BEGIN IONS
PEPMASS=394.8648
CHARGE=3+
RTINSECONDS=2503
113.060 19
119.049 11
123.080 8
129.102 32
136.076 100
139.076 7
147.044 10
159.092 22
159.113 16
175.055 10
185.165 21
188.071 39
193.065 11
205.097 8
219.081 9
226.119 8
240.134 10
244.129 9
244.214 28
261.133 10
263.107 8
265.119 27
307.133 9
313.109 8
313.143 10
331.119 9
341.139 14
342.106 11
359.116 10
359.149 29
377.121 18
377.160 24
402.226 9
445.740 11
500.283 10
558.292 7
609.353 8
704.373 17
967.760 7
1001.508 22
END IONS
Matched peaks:
- y1 +W, 205.097
- y5, 704.373
- y6(2+) +V, 402.226
- y7(2+) +S, 445.740
- y8-H2O, 1001.508
- a2, 265.119
- internal DKQK, 500.283
- imm(Y), 136.076
- imm(W), 159.092
Peptide call: YESVDKQKW
P(correct): 0.99
PTMs: none
Monoisotopic mass: 1181.5717 Da
Intensity explained: 34%
Source protein: Superkiller complex protein 3 (SKIC3, Q6PGP7)
Protein positions: 107-115
Protein's organism: Homo sapiens
Residues whose order the peaks leave open: Y1-E2, D5-K8

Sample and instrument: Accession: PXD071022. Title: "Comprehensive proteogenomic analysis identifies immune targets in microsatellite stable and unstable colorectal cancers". The biological source of the sample is Homo sapiens. Conditions of this sample: material: primary tumor tissue (rectum); clinical group: rectum adenocarcinoma; extract: HLA class I peptides (W6/32 immunoprecipitation). There was no protease digestion in this experiment. MS/MS acquired on Orbitrap Ascend.